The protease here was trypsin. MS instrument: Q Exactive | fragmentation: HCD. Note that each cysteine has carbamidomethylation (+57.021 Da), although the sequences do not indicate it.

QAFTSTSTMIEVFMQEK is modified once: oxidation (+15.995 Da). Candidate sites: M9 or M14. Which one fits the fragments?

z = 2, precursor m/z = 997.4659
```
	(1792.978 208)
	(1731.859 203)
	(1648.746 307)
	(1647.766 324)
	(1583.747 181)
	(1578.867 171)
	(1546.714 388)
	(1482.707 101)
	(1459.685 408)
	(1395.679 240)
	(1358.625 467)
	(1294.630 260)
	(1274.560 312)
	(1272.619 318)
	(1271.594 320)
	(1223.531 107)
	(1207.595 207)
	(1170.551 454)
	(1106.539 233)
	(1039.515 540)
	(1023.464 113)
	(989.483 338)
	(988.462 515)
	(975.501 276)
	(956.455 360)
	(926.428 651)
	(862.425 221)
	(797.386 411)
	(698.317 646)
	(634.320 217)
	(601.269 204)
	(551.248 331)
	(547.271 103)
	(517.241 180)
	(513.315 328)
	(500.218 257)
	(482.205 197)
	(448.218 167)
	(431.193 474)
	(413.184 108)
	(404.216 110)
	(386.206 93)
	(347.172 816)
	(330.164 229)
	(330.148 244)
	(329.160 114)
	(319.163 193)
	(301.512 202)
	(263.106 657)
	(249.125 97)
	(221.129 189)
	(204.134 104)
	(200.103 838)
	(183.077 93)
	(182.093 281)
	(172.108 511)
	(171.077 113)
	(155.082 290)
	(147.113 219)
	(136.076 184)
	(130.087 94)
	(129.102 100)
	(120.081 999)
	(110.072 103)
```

With the modification at M14, the peptide reads QAFTSTSTMIEVFM(ox)QEK. It is M14, and not M9, that fits y5 at 698.317, y7 at 926.428 and y8 at 1039.515.

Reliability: 0.99
Assignments: 147.113 (y1); 404.216 (y3); 551.248 (y4); 698.317 (y5); 797.386 (y6); 926.428 (y7); 1039.515 (y8); 1170.551 (y9); 1271.594 (y10); 1358.625 (y11); 1459.685 (y12); 1546.714 (y13); 1647.766 (y14); 200.103 (b2); 347.172 (b3); 448.218 (b4); 129.102 (y1-H2O); 130.087 (y1-NH3); 386.206 (y3-H2O); 634.320 (y5-CH4SO); 862.425 (y7-CH4SO); 1207.595 (y10-CH4SO); 1294.630 (y11-CH4SO); 1395.679 (y12-CH4SO); 1482.707 (y13-CH4SO); 182.093 (b2-H2O); 183.077 (b2-NH3); 329.160 (b3-H2O); 330.148 (b3-NH3); 431.193 (b4-NH3); 517.241 (b5-H2O); 172.108 (a2); 988.462 (parent-H2O++); 221.129 (FT-CO internal); 249.125 (FT internal); 120.081 (immonium F)